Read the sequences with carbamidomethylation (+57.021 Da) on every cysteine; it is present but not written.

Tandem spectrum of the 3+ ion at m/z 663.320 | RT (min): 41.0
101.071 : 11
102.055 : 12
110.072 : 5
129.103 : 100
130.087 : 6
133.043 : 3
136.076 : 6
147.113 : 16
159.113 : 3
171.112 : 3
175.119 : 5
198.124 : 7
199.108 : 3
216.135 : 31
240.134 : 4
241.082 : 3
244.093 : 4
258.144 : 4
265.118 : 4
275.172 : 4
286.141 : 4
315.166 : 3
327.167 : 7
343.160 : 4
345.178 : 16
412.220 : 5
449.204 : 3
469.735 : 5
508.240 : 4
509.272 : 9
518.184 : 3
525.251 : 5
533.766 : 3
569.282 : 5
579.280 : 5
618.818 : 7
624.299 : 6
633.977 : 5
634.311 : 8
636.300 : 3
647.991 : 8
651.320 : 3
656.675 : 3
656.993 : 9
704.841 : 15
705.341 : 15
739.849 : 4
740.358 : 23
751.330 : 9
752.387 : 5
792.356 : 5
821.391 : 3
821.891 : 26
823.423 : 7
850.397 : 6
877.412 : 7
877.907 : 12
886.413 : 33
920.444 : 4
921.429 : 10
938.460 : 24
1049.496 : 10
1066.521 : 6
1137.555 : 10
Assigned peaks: y1+ (147.11), y2+ (275.17), y4+ (509.27), y5+ (624.30), y6+ (752.39), y7++ (412.22), y8+ (938.46), y8++ (469.74), y9+ (1066.52), y9++ (533.77), y10+ (1137.56), y10++ (569.28), y11++ (618.82), y13++ (704.84), y14++ (740.36), y15++ (821.89), y16++ (886.41), y17+++ (633.98), b2+ (216.14), b3+ (345.18), b4+ (508.24), b5+ (579.28), b6+ (636.30), b7+ (751.33), b8+ (850.40), b9+ (921.43), b10+ (1049.50), b10++ (525.25), b14++ (739.85), y1-H2O+ (129.10), y1-NH3+ (130.09), y2-NH3+ (258.14), y8-H2O+ (920.44), y16-H2O++ (877.41), y16-NH3++ (877.91), b2-H2O+ (198.12), b2-NH3+ (199.11), b3-H2O+ (327.17), internal-VA (171.11), internal-QN[+0.9840] (244.09), internal-DVA (286.14), internal-N[+0.9840]AK (315.17), internal-AGDV (343.16), imm Q (101.07), imm E (102.06), imm Y (136.08), y17+++ isotope (634.31), y13++ isotope (705.34)
Best candidate: SKEYAGDVAQN[+0.9840]AKDYAQK isolated at M+1
Reliability: 0.90
Mods: deamidation on N11 | Elemental formula: C85H131N23O32 | Monoisotopic mass: 1985.9330 Da | Matched intensity: 88% | Neutral mass: 1986.938 Da (M+1 peak) | Order not shown by the fragments: Y15-A16

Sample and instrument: Recorded for this sample: material: tempeh; extract: SDS lysate, S-Trap tryptic peptides. Digestion was done with trypsin. Setup: Orbitrap Exploris 480, HCD.